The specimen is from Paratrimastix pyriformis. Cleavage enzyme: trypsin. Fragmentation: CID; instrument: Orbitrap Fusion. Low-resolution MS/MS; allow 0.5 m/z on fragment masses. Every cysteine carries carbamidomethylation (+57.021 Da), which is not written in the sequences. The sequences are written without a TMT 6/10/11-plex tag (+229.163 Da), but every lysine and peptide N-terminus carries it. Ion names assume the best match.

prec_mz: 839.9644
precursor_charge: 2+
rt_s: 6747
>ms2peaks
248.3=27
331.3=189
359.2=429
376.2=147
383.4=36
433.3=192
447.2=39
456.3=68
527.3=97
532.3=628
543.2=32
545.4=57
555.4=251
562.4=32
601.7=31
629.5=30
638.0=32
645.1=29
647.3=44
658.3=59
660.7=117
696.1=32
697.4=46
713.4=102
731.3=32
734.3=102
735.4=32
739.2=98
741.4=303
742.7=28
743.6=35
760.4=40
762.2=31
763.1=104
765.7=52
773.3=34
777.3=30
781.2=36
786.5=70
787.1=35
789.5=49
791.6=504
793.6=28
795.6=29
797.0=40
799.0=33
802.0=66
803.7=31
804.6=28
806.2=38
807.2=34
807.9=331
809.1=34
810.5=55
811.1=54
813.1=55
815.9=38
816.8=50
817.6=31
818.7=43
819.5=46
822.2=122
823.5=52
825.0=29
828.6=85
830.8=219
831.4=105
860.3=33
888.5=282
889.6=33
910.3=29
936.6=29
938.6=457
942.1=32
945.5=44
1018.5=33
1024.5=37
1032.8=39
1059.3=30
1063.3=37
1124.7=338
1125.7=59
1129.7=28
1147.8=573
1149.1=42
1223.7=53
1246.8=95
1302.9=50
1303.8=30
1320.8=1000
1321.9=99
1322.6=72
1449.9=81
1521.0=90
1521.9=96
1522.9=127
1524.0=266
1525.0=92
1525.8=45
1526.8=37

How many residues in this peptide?
11 residues long.

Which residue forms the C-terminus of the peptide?
The residue is lysine (K).

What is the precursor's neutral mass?
1677.914 Da, calculated as (m/z − 1.00728) × 2.

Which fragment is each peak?
y1 +K at 376.2, y2 +G at 433.3, y3 +V at 532.3, y4 +D at 647.3, y5 +S at 734.3, y6 +G at 791.6, y7 +F at 938.6, y8 +W at 1124.7, y9 +V at 1223.7, y10 +P at 1320.8, y10(2+) at 660.7, b1 +E at 359.2, b2 +P at 456.3, b3 +V at 555.4, b4 +W at 741.4, b5 +F at 888.5, b6 +G at 945.5, b8 +SD at 1147.8, b9 +V at 1246.8, y4-18 at 629.5, b8-18 at 1129.7, a1 at 331.3, a3 at 527.3, a4 at 713.4, prec-18(2+) at 830.8, y5 M+1 at 735.4, b5 M+1 at 889.6, y8 M+1 at 1125.7, y10 M+1 at 1321.9

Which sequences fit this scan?
EPVWFGSDVGK (almost certain, 99%)